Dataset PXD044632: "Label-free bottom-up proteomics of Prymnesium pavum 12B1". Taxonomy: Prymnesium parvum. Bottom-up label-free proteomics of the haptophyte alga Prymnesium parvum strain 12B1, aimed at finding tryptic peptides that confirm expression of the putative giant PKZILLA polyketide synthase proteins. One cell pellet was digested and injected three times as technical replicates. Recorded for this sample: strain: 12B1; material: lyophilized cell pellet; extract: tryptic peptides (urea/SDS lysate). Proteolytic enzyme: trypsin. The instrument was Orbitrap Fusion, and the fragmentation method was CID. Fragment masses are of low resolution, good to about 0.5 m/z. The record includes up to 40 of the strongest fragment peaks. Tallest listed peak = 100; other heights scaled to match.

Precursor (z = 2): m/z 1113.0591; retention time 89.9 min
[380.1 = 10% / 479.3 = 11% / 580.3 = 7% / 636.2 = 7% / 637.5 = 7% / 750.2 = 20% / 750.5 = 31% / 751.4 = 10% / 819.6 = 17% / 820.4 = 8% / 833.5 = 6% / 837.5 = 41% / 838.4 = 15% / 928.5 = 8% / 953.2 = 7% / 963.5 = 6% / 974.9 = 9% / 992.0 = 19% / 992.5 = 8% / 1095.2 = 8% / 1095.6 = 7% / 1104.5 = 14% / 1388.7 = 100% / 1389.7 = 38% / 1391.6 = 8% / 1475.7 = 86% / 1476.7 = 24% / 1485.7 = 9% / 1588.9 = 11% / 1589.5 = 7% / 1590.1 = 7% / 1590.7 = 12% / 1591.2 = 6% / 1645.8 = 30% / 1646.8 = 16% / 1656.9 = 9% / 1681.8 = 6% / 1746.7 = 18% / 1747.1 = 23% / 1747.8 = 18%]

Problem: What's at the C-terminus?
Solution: Arginine [R].

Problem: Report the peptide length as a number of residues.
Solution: The peptide is 20 residues long.

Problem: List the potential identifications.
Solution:
- IEHVTGLSPEAQEAQEFLAR: high

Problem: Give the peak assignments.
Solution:
963.5,y(8)
1388.7,y(12)
1475.7,y(13)
1588.9,y(14)
1645.8,y(15)
1747.1,y(16)
992.0,y(18)^2+
380.1,b(3)
479.3,b(4)
580.3,b(5)
750.5,b(7)
837.5,b(8)
1391.6,b(13)
1590.7,b(15)
819.6,b(8)-H2O
751.4,b(7) M+1
838.4,b(8) M+1
1389.7,y(12) M+1
1476.7,y(13) M+1
1646.8,y(15) M+1

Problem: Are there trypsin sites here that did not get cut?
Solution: It has none.

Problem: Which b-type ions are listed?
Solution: b3, b4, b5, b7, b8, b13 and b15.

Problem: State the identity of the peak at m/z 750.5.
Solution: The signal at m/z 750.5 is annotated b(7): the first 7 residues (IEHVTGL), charge 1+.

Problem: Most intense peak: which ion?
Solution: m/z 1388.7, ion y(12), the last 12 residues (PEAQEAQEFLAR), charge 1+.